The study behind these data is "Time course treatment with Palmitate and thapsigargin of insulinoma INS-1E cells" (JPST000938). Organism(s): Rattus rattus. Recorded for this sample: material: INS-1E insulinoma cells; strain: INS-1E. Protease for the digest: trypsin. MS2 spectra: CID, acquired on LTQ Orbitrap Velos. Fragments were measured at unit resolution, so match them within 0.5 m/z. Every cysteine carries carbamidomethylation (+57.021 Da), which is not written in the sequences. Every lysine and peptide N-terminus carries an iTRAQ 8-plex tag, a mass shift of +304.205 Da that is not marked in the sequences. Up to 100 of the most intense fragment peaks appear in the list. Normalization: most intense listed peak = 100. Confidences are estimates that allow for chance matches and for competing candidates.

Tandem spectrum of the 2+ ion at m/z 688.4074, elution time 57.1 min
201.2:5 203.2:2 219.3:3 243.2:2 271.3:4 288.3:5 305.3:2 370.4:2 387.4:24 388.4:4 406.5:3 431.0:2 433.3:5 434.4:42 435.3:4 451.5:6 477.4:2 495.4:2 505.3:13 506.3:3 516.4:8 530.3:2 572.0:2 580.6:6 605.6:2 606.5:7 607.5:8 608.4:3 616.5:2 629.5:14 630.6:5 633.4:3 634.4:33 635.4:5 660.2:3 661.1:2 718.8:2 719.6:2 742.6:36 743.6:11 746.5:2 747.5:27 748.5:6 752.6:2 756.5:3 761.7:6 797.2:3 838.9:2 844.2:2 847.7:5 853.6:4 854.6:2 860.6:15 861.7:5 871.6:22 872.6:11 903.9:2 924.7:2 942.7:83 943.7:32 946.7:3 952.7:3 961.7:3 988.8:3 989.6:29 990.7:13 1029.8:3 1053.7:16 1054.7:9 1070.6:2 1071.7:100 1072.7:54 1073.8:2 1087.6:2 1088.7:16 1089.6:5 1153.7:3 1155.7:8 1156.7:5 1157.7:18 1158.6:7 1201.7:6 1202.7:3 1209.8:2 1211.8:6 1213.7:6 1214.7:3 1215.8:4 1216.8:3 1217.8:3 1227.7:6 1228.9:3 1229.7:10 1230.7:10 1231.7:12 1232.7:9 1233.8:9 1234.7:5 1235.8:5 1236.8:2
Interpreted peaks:
288.3: y2
387.4: y3
516.4: y4
629.5: y5
742.6: y6
871.6: y7
942.7: y8
434.4: b1
505.3: b2
634.4: b3
747.5: b4
860.6: b5
989.6: b6
1088.7: b7
1201.7: b8
271.3: y2-NH3
370.4: y3-NH3
853.6: y7-H2O
924.7: y8-H2O
616.5: b3-H2O
477.4: a2
388.4: y3 13C
435.3: b1 13C
506.3: b2 13C
630.6: y5 13C
635.4: b3 13C
743.6: y6 13C
748.5: b4 13C
861.7: b5 13C
872.6: y7 13C
943.7: y8 13C
990.7: b6 13C
1089.6: b7 13C
1202.7: b8 13C
Best hit: EAEILEVLR, secure, 99%
Modified residues: only the fixed ones
Theoretical neutral mass: 1374.8025 Da
Precursor mass error: -1.7 ppm
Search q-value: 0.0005
From protein: Oxygen-dependent coproporphyrinogen-III oxidase, mitochondrial (Cpox, Q3B7D0)
Location: 428-436